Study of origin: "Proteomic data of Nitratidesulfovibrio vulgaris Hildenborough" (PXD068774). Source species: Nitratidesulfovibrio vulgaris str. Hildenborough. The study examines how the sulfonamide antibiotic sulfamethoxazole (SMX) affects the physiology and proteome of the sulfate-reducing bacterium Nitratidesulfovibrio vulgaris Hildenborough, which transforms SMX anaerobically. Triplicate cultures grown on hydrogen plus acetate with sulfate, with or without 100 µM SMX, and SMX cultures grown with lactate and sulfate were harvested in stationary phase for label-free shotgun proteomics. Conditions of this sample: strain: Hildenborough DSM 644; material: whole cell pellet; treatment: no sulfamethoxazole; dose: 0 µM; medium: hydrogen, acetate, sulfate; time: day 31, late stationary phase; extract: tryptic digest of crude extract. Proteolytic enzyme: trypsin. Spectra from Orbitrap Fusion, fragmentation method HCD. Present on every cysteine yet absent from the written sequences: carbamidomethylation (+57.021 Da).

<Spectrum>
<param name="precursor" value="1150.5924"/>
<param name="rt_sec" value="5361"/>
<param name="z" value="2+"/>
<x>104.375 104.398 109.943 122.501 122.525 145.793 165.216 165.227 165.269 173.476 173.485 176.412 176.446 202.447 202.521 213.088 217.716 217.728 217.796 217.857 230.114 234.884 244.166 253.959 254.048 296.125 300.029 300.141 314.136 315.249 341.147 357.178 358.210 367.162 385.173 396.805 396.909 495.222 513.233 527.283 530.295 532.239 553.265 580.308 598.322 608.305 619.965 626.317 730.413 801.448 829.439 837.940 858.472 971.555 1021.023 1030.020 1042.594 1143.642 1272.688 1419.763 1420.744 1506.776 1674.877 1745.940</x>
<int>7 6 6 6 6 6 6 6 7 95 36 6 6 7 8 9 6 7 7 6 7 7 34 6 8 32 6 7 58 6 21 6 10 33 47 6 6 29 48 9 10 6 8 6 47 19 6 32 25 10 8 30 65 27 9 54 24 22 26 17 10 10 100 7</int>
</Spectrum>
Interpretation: AGIPDTAPASFETALGASLTANPK, firm
Monoisotopic mass: 2299.1696 Da
Bond coverage: 14 of 23
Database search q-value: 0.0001
Order not fixed by the main ion series: A1-I3, P4-A7, P8-A9, S18-L19, T20-A21, P23-K24
Peak assignments: {"244.166": "y2", "358.210": "y3", "530.295": "y5", "730.413": "y7", "801.448": "y8", "858.472": "y9", "971.555": "y10", "1042.594": "y11", "1143.642": "y12", "1272.688": "y13", "1419.763": "y14", "1506.776": "y15", "1674.877": "y17", "837.940": "y17++", "1030.020": "y21++", "626.317": "b7", "1021.023": "y21-H2O++", "608.305": "b7-H2O", "598.322": "a7", "213.088": "int. PD", "296.125": "int. PDT-H2O", "314.136": "int. PDT", "385.173": "int. PDTA", "532.239": "int. PASFE", "553.265": "int. PDTAPA"}